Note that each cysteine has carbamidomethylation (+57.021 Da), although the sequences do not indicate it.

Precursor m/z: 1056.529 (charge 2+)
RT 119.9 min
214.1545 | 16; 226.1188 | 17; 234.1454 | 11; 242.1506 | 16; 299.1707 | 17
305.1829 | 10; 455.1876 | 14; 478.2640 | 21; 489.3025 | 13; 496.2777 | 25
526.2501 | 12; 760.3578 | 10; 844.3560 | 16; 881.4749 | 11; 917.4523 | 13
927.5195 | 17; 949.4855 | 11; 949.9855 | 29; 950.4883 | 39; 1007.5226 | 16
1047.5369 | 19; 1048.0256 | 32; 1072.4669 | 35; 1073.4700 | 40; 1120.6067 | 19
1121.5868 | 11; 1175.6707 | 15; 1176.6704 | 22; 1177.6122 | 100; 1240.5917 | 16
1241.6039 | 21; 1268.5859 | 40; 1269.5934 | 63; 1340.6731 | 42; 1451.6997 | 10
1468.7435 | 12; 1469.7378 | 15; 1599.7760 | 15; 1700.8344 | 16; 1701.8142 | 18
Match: QLGLTMQYPEGYLEALASK
ID confidence: 90%
Calculated mass: 2111.0609 Da | Cleavages seen: 10 of 18 | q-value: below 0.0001
Assignments: 234.1454 = y2, 305.1829 = y3, 489.3025 = y5, 1177.6122 = y11, 1340.6731 = y12, 1468.7435 = y13, 1599.7760 = y14, 1700.8344 = y15, 242.1506 = b2, 299.1707 = b3, 1451.6997 = y13-NH3, 496.2777 = b5-NH3, 917.4523 = b8-H2O, 214.1545 = a2, 1047.5369 = precursor-H2O++, 1048.0256 = precursor-NH3++, 1469.7378 = y13 13C
Further peaks fit a co-eluting peptide: DRAEWADIDPVPQNDGPNPVVQIIYSEK/3 at m/z 1055.85, with 526.2501 = y4, 844.3560 = b7, 1072.4669 = b9, 1175.6707 = y10, 1268.5859 = b11

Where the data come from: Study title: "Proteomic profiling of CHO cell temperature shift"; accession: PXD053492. The specimen is from Cricetulus griseus. Recorded for this sample: strain: CHO-K1 (monoclonal antibody producing); material: cells; medium: SFM-II; treatment: 37 °C (no shift). Digested with trypsin. MS2 spectra: HCD, acquired on Orbitrap Eclipse.